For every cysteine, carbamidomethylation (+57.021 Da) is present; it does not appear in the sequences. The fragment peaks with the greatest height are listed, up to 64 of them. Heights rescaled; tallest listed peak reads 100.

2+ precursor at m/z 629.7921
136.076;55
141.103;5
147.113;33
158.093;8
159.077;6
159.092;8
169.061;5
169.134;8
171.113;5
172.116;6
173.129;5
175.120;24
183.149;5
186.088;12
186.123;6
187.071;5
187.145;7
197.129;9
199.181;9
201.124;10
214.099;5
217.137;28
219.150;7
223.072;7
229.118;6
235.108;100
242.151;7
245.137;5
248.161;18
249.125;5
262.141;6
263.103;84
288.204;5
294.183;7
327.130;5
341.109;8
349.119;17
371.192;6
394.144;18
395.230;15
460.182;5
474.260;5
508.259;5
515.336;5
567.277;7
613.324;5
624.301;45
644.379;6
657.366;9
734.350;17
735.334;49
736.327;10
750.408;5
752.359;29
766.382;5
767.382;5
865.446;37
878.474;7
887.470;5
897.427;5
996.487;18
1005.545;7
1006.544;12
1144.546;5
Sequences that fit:
* N[+0.9840]FMIQGGDFTK | 0.95
Modified residues: deamidation on N1
Precursor mass error: -0.3 ppm
Share of listed intensity explained: 56%
Bonds covered: 8 of 10
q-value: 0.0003
Neutral mass: 1257.570 Da
Order not fixed by the main ion series: N1-F2, G7-D8
Assigned peaks: 147.113 is y1 +K | 248.161 is y2 +T | 395.230 is y3 +F | 567.277 is y5 +GD | 624.301 is y6 +G | 752.359 is y7 +Q | 865.446 is y8 +I | 996.487 is y9 +M | 263.103 is b2 +N[+0.9840]F | 394.144 is b3 +M | 734.350 is y7-H2O | 735.334 is y7-NH3 | 235.108 is a2 | 158.093 is internal QG-CO | 186.088 is internal QG | 242.151 is internal IQ | 249.125 is internal FT

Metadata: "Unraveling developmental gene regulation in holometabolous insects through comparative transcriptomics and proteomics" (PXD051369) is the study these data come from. Organism: Bombyx mori. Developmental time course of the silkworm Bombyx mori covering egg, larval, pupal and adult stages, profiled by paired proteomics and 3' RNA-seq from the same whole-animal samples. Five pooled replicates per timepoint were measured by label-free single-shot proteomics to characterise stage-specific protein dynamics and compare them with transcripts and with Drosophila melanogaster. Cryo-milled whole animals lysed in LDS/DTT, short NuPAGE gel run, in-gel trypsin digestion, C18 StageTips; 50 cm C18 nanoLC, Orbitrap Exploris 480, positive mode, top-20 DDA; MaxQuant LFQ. Sample details: material: whole animal; time: pupa, day 3 post-pupation; stage: pupa. The digestion used trypsin. Spectra were recorded on Orbitrap Exploris 480 using HCD fragmentation.